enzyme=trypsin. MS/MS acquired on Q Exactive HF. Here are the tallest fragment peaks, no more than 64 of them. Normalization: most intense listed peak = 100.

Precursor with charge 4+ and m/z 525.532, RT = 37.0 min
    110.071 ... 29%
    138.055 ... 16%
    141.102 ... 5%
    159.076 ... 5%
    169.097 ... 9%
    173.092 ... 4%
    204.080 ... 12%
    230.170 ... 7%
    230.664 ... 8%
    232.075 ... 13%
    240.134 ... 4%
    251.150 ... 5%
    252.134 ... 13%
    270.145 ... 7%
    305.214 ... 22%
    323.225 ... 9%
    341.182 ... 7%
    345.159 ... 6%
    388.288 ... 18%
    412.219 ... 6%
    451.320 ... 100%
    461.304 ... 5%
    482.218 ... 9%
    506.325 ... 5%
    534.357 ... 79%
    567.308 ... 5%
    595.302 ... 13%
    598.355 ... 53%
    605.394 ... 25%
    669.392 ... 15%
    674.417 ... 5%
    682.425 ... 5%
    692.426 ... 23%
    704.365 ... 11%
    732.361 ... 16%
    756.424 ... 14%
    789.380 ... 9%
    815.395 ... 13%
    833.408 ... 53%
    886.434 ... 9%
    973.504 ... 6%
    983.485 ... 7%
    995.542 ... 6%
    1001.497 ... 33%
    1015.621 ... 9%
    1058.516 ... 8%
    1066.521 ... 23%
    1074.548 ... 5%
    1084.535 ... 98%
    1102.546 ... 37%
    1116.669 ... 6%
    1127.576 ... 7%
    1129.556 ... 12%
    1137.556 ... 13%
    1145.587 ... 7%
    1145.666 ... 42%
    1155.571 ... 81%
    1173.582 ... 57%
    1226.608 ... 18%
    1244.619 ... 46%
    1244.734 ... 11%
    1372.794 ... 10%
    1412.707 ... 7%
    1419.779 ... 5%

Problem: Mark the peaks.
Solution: y1 451.320, y2 598.355, y3 669.392, y4 756.424, b2 232.075, b3 345.159, b4 482.218, b5 595.302, b6 732.361, b7 833.408, b9 1001.497, b10 1102.546, b11 1173.582, b12 1244.619, y2-CH4SO 534.357, y3-CH4SO 605.394, y4-CH4SO 692.426, b7-H2O 815.395, b9-H2O 983.485, b10-H2O 1084.535, b11-H2O 1155.571, b12-H2O 1226.608, b14-H2O 1412.707, a2 204.080, a5 567.308, a6 704.365, a9 973.504, a10 1074.548, a11 1145.587, PA-CO internal 141.102, SA internal 159.076, PA internal 169.097, AT internal 173.092, IH internal 251.150, TPA-H2O internal 252.134, TPA internal 270.145, PATA internal 341.182, PATAA internal 412.219, imm. H 110.071, cleaved tag 305.214

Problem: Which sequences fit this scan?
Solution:
1) C[+57.0215]AIHLHTPATAAVSAM[+15.9949]K[+304.2071] [almost certain, 99%]

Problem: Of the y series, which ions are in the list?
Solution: y1, y2, y3 and y4.